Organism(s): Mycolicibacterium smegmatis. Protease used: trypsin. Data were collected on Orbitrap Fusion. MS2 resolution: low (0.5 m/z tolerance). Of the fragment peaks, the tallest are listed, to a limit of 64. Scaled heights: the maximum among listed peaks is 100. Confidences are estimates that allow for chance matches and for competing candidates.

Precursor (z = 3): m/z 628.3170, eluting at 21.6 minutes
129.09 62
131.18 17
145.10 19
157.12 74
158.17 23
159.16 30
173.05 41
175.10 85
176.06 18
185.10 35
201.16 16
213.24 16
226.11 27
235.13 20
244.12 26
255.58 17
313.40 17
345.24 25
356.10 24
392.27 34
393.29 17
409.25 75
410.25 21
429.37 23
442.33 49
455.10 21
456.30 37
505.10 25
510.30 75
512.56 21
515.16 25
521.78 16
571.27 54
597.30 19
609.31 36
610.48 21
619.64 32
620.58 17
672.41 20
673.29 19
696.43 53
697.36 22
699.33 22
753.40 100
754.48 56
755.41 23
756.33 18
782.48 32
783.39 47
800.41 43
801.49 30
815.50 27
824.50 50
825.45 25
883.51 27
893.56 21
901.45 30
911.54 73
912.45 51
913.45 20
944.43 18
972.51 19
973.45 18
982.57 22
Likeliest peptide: AIDRDTQTASAGSVTPHR
Confidence: 99%
Modified residues: none | Chemical formula: C76H127N27O29 | Bond coverage: 13 of 17 | Protein match: Polyketide synthase (pks, Q3L885) | Protein positions: 899-916 | Organism: Mycolicibacterium smegmatis | Order not fixed by the main ion series: A1-I2, D3-D5, P16-H17
Labelled peaks: 753.40 (y7) | 175.10 (y1) | 409.25 (y3) | 510.30 (y4) | 157.12 (a2 or y1-H2O) | 911.54 (y9) | 754.48 (y7 iso1) | 571.27 (b5) | 696.43 (y6) | 912.45 (y9 iso1) | 824.50 (y8) | 783.39 (b7-NH3 or y15-H2O++) | 800.41 (b7) | 456.30 (b4 or y9++) | 609.31 (y5) | 185.10 (b2) | 901.45 (b8) | 883.51 (b8-H2O) | 825.45 (y8 iso1) | 697.36 (y6 iso1) | 982.57 (y10) | 410.25 (y3 iso1) | 672.41 (b6) | 972.51 (b9)